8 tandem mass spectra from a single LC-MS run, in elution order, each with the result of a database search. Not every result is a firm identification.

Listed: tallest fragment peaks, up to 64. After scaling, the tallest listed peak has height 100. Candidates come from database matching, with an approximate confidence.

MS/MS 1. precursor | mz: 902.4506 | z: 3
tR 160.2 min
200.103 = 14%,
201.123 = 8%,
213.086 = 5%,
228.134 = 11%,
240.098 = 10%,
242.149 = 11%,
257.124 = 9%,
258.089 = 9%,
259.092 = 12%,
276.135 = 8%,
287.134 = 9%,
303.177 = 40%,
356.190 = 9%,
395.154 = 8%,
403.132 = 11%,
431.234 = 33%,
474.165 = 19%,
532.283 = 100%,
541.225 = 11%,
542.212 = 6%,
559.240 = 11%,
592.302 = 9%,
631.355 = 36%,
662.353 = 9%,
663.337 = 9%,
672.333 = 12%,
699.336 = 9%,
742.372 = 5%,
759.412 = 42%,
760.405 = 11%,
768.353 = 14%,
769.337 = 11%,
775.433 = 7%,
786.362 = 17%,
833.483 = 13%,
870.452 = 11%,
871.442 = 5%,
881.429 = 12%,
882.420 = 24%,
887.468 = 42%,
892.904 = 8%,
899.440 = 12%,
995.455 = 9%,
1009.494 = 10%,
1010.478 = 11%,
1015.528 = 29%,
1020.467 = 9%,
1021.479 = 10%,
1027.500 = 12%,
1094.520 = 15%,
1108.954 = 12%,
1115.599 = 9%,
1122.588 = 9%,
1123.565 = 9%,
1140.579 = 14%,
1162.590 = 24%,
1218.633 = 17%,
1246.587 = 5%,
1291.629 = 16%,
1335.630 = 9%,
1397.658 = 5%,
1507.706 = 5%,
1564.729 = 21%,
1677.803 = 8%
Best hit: QAETELNIQLGSEEFQQQVTQQR isolated at M+1
How sure: fairly high, 90%
Elemental formula: C113H182N34O43
Fragment matches:
200.103 = 14% = b2,
201.123 = 8% = VT internal,
213.086 = 5% = ?,
228.134 = 11% = LN internal,
240.098 = 10% = ?,
242.149 = 11% = IQ internal,
257.124 = 9% = QQ internal,
258.089 = 9% = ?,
259.092 = 12% = EE internal,
276.135 = 8% = FQ internal,
287.134 = 9% = ?,
303.177 = 40% = y2,
356.190 = 9% = NIQ internal,
395.154 = 8% = ?,
403.132 = 11% = ?,
431.234 = 33% = y3,
474.165 = 19% = ?,
532.283 = 100% = y4,
541.225 = 11% = b5-18,
542.212 = 6% = b5-17,
559.240 = 11% = b5,
592.302 = 9% = ?,
631.355 = 36% = y5,
662.353 = 9% = ?,
663.337 = 9% = ?,
672.333 = 12% = ?,
699.336 = 9% = ?,
742.372 = 5% = y6-17,
759.412 = 42% = y6,
760.405 = 11% = ?,
768.353 = 14% = b7-18,
769.337 = 11% = b7-17,
775.433 = 7% = ?,
786.362 = 17% = b7,
833.483 = 13% = ?,
870.452 = 11% = y7-17,
871.442 = 5% = ?,
881.429 = 12% = b8-18,
882.420 = 24% = b8-17,
887.468 = 42% = y7,
892.904 = 8% = ?,
899.440 = 12% = b8,
995.455 = 9% = ?,
1009.494 = 10% = b9-18,
1010.478 = 11% = b9-17,
1015.528 = 29% = y8,
1020.467 = 9% = ?,
1021.479 = 10% = ?,
1027.500 = 12% = b9,
1094.520 = 15% = ?,
1108.954 = 12% = ?,
1115.599 = 9% = ?,
1122.588 = 9% = b10-18,
1123.565 = 9% = b10-17,
1140.579 = 14% = b10,
1162.590 = 24% = y9,
1218.633 = 17% = ?,
1246.587 = 5% = ?,
1291.629 = 16% = y10,
1335.630 = 9% = ?,
1397.658 = 5% = ?,
1507.706 = 5% = y12,
1564.729 = 21% = y13,
1677.803 = 8% = y14

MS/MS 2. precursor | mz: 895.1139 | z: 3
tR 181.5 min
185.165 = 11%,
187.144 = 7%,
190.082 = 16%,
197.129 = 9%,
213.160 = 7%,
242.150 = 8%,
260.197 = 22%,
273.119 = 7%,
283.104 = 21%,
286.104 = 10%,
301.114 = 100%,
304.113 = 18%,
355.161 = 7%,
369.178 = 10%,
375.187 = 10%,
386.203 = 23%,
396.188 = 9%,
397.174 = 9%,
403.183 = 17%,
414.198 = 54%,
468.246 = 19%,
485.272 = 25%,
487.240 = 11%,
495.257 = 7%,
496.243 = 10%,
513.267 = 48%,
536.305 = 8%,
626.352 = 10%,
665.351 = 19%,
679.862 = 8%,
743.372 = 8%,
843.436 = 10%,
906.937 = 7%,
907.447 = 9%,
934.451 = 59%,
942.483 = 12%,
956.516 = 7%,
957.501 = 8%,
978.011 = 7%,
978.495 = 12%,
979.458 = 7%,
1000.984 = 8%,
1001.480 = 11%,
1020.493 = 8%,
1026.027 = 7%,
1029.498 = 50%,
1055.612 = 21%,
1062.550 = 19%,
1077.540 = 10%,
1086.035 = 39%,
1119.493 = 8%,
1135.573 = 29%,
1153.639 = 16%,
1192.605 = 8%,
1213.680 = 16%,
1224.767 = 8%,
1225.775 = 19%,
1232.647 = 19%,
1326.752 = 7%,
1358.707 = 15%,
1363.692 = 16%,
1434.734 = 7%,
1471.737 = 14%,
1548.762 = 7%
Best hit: N(+0.98)GQIVIGSTYTNAMGLKPGDEFEIK
How sure: fairly high, 85%
Alternative assignments: NGQ(+0.98)IVIGSTYTNAMGLKPGDEFEIK, very low, 10%
Elemental formula: C118H187N29O40S
Fragment matches under the best match:
185.165 = 11% = IV-28 internal,
187.144 = 7% = ?,
190.082 = 16% = ?,
197.129 = 9% = ?,
213.160 = 7% = IV internal,
242.150 = 8% = QI internal,
260.197 = 22% = y2,
273.119 = 7% = a3,
283.104 = 21% = b3-18,
286.104 = 10% = ?,
301.114 = 100% = b3,
304.113 = 18% = ?,
355.161 = 7% = ?,
369.178 = 10% = ?,
375.187 = 10% = ?,
386.203 = 23% = a4,
396.188 = 9% = b4-18,
397.174 = 9% = b4-17,
403.183 = 17% = ?,
414.198 = 54% = b4,
468.246 = 19% = ?,
485.272 = 25% = a5,
487.240 = 11% = ?,
495.257 = 7% = b5-18,
496.243 = 10% = b5-17,
513.267 = 48% = b5,
536.305 = 8% = y4,
626.352 = 10% = b6,
665.351 = 19% = y5,
679.862 = 8% = ?,
743.372 = 8% = ?,
843.436 = 10% = ?,
906.937 = 7% = y16^2,
907.447 = 9% = ?,
934.451 = 59% = y8,
942.483 = 12% = ?,
956.516 = 7% = ?,
957.501 = 8% = ?,
978.011 = 7% = ?,
978.495 = 12% = ?,
979.458 = 7% = ?,
1000.984 = 8% = y18^2,
1001.480 = 11% = b20-17^2,
1020.493 = 8% = y19-18^2,
1026.027 = 7% = ?,
1029.498 = 50% = y19^2,
1055.612 = 21% = ?,
1062.550 = 19% = y9,
1077.540 = 10% = ?,
1086.035 = 39% = y20^2,
1119.493 = 8% = ?,
1135.573 = 29% = b11,
1153.639 = 16% = ?,
1192.605 = 8% = ?,
1213.680 = 16% = ?,
1224.767 = 8% = ?,
1225.775 = 19% = ?,
1232.647 = 19% = y11,
1326.752 = 7% = ?,
1358.707 = 15% = ?,
1363.692 = 16% = y12,
1434.734 = 7% = y13,
1471.737 = 14% = ?,
1548.762 = 7% = y14

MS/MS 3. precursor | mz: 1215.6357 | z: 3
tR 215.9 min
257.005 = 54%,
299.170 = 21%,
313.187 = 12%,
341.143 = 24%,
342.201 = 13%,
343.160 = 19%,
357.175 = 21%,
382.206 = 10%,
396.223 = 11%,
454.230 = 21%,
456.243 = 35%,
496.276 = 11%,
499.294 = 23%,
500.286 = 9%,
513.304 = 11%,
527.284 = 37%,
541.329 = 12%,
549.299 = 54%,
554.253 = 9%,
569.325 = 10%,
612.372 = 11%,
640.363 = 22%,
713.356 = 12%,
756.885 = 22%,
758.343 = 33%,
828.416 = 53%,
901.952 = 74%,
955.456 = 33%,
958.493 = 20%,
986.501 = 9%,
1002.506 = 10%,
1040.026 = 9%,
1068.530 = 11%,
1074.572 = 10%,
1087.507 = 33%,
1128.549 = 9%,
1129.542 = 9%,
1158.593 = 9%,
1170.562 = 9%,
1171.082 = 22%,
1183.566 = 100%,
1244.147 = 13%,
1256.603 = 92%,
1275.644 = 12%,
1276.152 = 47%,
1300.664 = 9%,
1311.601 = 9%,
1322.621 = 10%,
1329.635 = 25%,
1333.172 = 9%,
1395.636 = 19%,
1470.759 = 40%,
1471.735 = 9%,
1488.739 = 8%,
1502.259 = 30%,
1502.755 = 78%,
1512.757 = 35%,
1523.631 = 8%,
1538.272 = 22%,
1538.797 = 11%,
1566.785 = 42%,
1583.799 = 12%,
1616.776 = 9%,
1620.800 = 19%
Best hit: LLDAGVAPQDIPLPHEFILDTSKM(+15.99)AELYPSFAK isolated at M+2
How sure: medium, 80%
Fragment matches:
257.005 = 54% = ?,
299.170 = 21% = ?,
313.187 = 12% = ?,
341.143 = 24% = ?,
342.201 = 13% = b3,
343.160 = 19% = ?,
357.175 = 21% = ?,
382.206 = 10% = ?,
396.223 = 11% = ?,
454.230 = 21% = ?,
456.243 = 35% = ?,
496.276 = 11% = ?,
499.294 = 23% = ?,
500.286 = 9% = ?,
513.304 = 11% = ?,
527.284 = 37% = ?,
541.329 = 12% = a6,
549.299 = 54% = y5,
554.253 = 9% = ?,
569.325 = 10% = b6,
612.372 = 11% = a7,
640.363 = 22% = b7,
713.356 = 12% = ?,
756.885 = 22% = ?,
758.343 = 33% = ?,
828.416 = 53% = ?,
901.952 = 74% = ?,
955.456 = 33% = ?,
958.493 = 20% = ?,
986.501 = 9% = ?,
1002.506 = 10% = ?,
1040.026 = 9% = ?,
1068.530 = 11% = ?,
1074.572 = 10% = ?,
1087.507 = 33% = ?,
1128.549 = 9% = ?,
1129.542 = 9% = ?,
1158.593 = 9% = ?,
1170.562 = 9% = y20^2,
1171.082 = 22% = ?,
1183.566 = 100% = ?,
1244.147 = 13% = ?,
1256.603 = 92% = ?,
1275.644 = 12% = y22^2,
1276.152 = 47% = y22^2 M+1,
1300.664 = 9% = y11,
1311.601 = 9% = ?,
1322.621 = 10% = ?,
1329.635 = 25% = ?,
1333.172 = 9% = ?,
1395.636 = 19% = ?,
1470.759 = 40% = ?,
1471.735 = 9% = y13-17,
1488.739 = 8% = y13,
1502.259 = 30% = y26^2,
1502.755 = 78% = y26^2 M+1,
1512.757 = 35% = ?,
1523.631 = 8% = ?,
1538.272 = 22% = ?,
1538.797 = 11% = b28-18^2,
1566.785 = 42% = ?,
1583.799 = 12% = ?,
1616.776 = 9% = ?,
1620.800 = 19% = ?

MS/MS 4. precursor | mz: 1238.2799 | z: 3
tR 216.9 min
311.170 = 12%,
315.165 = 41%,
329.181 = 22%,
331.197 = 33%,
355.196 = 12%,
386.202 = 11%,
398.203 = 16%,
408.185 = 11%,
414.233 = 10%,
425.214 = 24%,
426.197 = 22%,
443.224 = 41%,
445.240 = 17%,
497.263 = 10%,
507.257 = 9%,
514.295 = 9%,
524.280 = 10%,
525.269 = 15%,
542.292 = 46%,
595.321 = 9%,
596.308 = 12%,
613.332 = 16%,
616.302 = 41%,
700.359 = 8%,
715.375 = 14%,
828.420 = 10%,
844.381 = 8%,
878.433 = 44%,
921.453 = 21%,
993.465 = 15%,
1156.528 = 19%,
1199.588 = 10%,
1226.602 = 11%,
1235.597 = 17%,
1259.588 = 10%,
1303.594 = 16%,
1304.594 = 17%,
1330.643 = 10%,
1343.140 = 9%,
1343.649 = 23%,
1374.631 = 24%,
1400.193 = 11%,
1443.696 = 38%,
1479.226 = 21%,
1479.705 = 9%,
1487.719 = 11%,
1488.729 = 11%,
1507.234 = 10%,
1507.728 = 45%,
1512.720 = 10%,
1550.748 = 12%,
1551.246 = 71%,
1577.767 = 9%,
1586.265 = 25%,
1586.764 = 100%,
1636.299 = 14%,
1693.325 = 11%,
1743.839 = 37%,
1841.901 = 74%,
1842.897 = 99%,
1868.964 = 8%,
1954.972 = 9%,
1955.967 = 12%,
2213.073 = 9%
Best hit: not identified

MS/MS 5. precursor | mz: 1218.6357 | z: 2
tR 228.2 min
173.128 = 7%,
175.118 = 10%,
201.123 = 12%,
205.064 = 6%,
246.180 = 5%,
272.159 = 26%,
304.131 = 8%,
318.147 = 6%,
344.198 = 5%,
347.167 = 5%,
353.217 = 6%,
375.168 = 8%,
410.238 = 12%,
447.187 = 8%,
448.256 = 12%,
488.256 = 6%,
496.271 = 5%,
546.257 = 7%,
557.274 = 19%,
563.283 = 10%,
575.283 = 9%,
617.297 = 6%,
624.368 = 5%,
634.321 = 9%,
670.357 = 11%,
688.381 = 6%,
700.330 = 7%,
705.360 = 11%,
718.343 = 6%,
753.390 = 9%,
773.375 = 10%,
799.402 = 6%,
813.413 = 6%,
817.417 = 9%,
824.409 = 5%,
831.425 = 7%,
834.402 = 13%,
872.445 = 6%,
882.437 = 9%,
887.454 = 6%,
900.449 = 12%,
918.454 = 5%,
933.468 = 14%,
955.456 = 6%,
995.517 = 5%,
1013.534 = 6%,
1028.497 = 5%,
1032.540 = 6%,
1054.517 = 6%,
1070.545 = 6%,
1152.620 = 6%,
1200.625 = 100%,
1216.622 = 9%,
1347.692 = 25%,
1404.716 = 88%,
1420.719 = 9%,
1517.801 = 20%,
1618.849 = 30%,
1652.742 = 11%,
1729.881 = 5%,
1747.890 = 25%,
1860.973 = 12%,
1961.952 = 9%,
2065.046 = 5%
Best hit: SIAVGM(+15.99)IETLGFPAVVEAADAMVK isolated at M+1
How sure: high, 99%
Elemental formula: C108H179N25O34S2
Fragment matches:
173.128 = 7% = a2,
175.118 = 10% = ?,
201.123 = 12% = b2,
205.064 = 6% = GM(+15.99) internal,
246.180 = 5% = y2,
272.159 = 26% = b3,
304.131 = 8% = VGM(+15.99) internal,
318.147 = 6% = GM(+15.99)I internal,
344.198 = 5% = ?,
347.167 = 5% = ?,
353.217 = 6% = b4-18,
375.168 = 8% = AVGM(+15.99) internal,
410.238 = 12% = b5-18,
447.187 = 8% = GM(+15.99)IE internal,
448.256 = 12% = y4,
488.256 = 6% = ?,
496.271 = 5% = ?,
546.257 = 7% = y5-17,
557.274 = 19% = b6-18,
563.283 = 10% = y5,
575.283 = 9% = b6,
617.297 = 6% = y6-17,
624.368 = 5% = b7-64,
634.321 = 9% = y6,
670.357 = 11% = b7-18,
688.381 = 6% = ?,
700.330 = 7% = ?,
705.360 = 11% = y7,
718.343 = 6% = ?,
753.390 = 9% = ?,
773.375 = 10% = ?,
799.402 = 6% = b8-18,
813.413 = 6% = ?,
817.417 = 9% = b8,
824.409 = 5% = ?,
831.425 = 7% = ?,
834.402 = 13% = y8,
872.445 = 6% = ?,
882.437 = 9% = ?,
887.454 = 6% = ?,
900.449 = 12% = b9-18,
918.454 = 5% = b9,
933.468 = 14% = y9,
955.456 = 6% = ?,
995.517 = 5% = ?,
1013.534 = 6% = b10-18,
1028.497 = 5% = ?,
1032.540 = 6% = y10,
1054.517 = 6% = ?,
1070.545 = 6% = b11-18,
1152.620 = 6% = ?,
1200.625 = 100% = y12,
1216.622 = 9% = ?,
1347.692 = 25% = y13,
1404.716 = 88% = y14,
1420.719 = 9% = ?,
1517.801 = 20% = y15,
1618.849 = 30% = y16,
1652.742 = 11% = ?,
1729.881 = 5% = y17-18,
1747.890 = 25% = y17,
1860.973 = 12% = y18,
1961.952 = 9% = ?,
2065.046 = 5% = y20

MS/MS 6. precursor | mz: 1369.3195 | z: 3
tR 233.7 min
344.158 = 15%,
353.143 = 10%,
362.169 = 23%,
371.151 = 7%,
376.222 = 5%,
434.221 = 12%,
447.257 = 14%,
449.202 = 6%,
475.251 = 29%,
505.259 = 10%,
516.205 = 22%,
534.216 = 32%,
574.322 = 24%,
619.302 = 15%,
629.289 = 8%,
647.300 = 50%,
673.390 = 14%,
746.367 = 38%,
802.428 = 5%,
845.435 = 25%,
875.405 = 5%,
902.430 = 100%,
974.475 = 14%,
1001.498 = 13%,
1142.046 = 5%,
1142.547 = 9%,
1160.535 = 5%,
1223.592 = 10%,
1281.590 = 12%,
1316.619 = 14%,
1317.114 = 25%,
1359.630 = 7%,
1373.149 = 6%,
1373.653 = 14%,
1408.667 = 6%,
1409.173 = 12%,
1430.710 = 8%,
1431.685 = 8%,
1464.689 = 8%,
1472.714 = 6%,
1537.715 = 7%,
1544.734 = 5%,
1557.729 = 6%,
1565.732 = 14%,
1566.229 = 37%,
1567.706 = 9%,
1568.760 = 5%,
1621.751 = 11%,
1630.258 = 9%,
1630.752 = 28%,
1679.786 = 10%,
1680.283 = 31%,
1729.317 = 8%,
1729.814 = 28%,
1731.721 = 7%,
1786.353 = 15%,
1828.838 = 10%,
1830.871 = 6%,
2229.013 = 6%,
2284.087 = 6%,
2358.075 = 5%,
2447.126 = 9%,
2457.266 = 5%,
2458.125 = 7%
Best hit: GDPTYIVVEGEQAIADYGLN(+0.98)AVC(+57.02)THLGC(+57.02)VVPWNASAEK isolated at M+1
How sure: medium, 80%
Alternative assignments: GDPTYIVVEGEQAIADYGLNAVC(+57.02)THLGC(+57.02)VVPWNASAEK isolated at M+2, very low, 5%
Fragment matches under the best match:
344.158 = 15% = PTY-18 internal,
353.143 = 10% = b4-18,
362.169 = 23% = PTY internal,
371.151 = 7% = b4,
376.222 = 5% = YIV internal,
434.221 = 12% = y4,
447.257 = 14% = ?,
449.202 = 6% = DYGL internal,
475.251 = 29% = PTYI internal,
505.259 = 10% = y5,
516.205 = 22% = b5-18,
534.216 = 32% = b5,
574.322 = 24% = PTYIV internal,
619.302 = 15% = y6,
629.289 = 8% = b6-18,
647.300 = 50% = b6,
673.390 = 14% = PTYIVV internal,
746.367 = 38% = b7,
802.428 = 5% = ?,
845.435 = 25% = b8,
875.405 = 5% = ?,
902.430 = 100% = y8,
974.475 = 14% = b9,
1001.498 = 13% = y9,
1142.046 = 5% = ?,
1142.547 = 9% = y21^2,
1160.535 = 5% = b11,
1223.592 = 10% = ?,
1281.590 = 12% = y23^2,
1316.619 = 14% = ?,
1317.114 = 25% = y24^2,
1359.630 = 7% = b13,
1373.149 = 6% = ?,
1373.653 = 14% = y25^2,
1408.667 = 6% = ?,
1409.173 = 12% = y26^2,
1430.710 = 8% = y13,
1431.685 = 8% = ?,
1464.689 = 8% = y27-17^2,
1472.714 = 6% = b14,
1537.715 = 7% = y28^2,
1544.734 = 5% = ?,
1557.729 = 6% = y29-17^2,
1565.732 = 14% = ?,
1566.229 = 37% = y29^2,
1567.706 = 9% = ?,
1568.760 = 5% = ?,
1621.751 = 11% = y30-18^2,
1630.258 = 9% = ?,
1630.752 = 28% = y30^2,
1679.786 = 10% = ?,
1680.283 = 31% = y31^2,
1729.317 = 8% = ?,
1729.814 = 28% = y32^2,
1731.721 = 7% = ?,
1786.353 = 15% = y33^2,
1828.838 = 10% = y16,
1830.871 = 6% = ?,
2229.013 = 6% = ?,
2284.087 = 6% = y21,
2358.075 = 5% = ?,
2447.126 = 9% = y22,
2457.266 = 5% = ?,
2458.125 = 7% = ?

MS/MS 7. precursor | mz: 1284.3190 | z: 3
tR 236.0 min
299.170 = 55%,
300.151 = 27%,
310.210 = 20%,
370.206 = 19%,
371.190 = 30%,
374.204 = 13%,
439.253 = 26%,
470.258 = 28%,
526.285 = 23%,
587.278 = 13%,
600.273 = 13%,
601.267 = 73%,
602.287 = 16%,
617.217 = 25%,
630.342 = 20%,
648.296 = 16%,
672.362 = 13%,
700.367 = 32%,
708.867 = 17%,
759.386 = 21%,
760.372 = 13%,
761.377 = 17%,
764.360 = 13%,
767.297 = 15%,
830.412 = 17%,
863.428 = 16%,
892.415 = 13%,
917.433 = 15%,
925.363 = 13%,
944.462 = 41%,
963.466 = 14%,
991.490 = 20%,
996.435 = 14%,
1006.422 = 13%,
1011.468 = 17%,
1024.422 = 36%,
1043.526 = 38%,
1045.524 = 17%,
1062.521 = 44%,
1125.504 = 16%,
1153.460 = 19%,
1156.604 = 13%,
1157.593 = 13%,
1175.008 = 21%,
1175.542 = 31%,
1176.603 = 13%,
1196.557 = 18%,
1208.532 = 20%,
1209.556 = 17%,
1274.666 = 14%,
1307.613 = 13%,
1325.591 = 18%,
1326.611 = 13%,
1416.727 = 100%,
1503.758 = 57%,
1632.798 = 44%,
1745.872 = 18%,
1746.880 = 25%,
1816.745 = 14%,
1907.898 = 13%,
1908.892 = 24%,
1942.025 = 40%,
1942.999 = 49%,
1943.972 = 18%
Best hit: AEVAVMVYQALVQDNNFP(+15.99)VIESPYLVNAEATDVPK isolated at M+1
How sure: high, 99%
Elemental formula: C173H269N41O56S
Fragment matches:
299.170 = 55% = ?,
300.151 = 27% = b3,
310.210 = 20% = ?,
370.206 = 19% = ?,
371.190 = 30% = b4,
374.204 = 13% = PYL internal,
439.253 = 26% = ?,
470.258 = 28% = b5,
526.285 = 23% = ?,
587.278 = 13% = ?,
600.273 = 13% = ?,
601.267 = 73% = ?,
602.287 = 16% = ?,
617.217 = 25% = ?,
630.342 = 20% = y6,
648.296 = 16% = ?,
672.362 = 13% = ?,
700.367 = 32% = b7,
708.867 = 17% = y13^2,
759.386 = 21% = y7,
760.372 = 13% = ?,
761.377 = 17% = ?,
764.360 = 13% = ?,
767.297 = 15% = ?,
830.412 = 17% = y8,
863.428 = 16% = b8,
892.415 = 13% = ?,
917.433 = 15% = ?,
925.363 = 13% = ?,
944.462 = 41% = y9,
963.466 = 14% = ?,
991.490 = 20% = b9,
996.435 = 14% = ?,
1006.422 = 13% = ?,
1011.468 = 17% = ?,
1024.422 = 36% = ?,
1043.526 = 38% = y10,
1045.524 = 17% = ?,
1062.521 = 44% = b10,
1125.504 = 16% = ?,
1153.460 = 19% = ?,
1156.604 = 13% = y11,
1157.593 = 13% = b11-18,
1175.008 = 21% = ?,
1175.542 = 31% = ?,
1176.603 = 13% = ?,
1196.557 = 18% = ?,
1208.532 = 20% = ?,
1209.556 = 17% = ?,
1274.666 = 14% = b12,
1307.613 = 13% = ?,
1325.591 = 18% = ?,
1326.611 = 13% = ?,
1416.727 = 100% = y13,
1503.758 = 57% = y14,
1632.798 = 44% = y15,
1745.872 = 18% = ?,
1746.880 = 25% = ?,
1816.745 = 14% = ?,
1907.898 = 13% = ?,
1908.892 = 24% = ?,
1942.025 = 40% = ?,
1942.999 = 49% = ?,
1943.972 = 18% = ?

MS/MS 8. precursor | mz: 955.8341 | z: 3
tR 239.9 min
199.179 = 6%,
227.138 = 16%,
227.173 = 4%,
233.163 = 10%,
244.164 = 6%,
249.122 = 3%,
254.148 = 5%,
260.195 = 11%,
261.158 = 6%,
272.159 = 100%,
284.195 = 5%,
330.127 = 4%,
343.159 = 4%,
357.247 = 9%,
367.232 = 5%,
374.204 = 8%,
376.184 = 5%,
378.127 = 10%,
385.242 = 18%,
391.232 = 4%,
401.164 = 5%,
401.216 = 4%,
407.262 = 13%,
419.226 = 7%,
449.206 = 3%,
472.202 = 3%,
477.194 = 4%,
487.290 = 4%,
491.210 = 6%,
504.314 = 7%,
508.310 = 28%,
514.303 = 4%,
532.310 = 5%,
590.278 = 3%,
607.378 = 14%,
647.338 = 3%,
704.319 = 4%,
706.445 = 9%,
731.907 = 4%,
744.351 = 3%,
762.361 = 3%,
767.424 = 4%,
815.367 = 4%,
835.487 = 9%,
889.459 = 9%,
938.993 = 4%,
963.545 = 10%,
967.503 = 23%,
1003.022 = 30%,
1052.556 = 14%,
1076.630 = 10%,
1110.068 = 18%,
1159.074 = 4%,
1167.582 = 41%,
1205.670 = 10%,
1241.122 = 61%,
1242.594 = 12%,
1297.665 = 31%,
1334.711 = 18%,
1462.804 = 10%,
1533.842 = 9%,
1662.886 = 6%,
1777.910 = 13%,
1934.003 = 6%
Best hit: no reliable match

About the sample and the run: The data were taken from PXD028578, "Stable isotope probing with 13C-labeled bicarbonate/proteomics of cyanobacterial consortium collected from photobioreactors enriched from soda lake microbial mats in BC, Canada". Sampled organism(s): Phormidium sp. OSCR. Stable isotope probing with 13C-bicarbonate combined with metaproteomics was used to follow carbon transfer from the cyanobacterium Candidatus Phormidium alkaliphilum to heterotrophic members of an alkaliphilic soda-lake consortium. Cultures from a stirred photobioreactor received 2% 13C bicarbonate under a 16:8 h light:dark cycle. Samples were taken initially and at the end of each day and night over two days. Enzyme: trypsin. Acquisition: HCD on Q Exactive.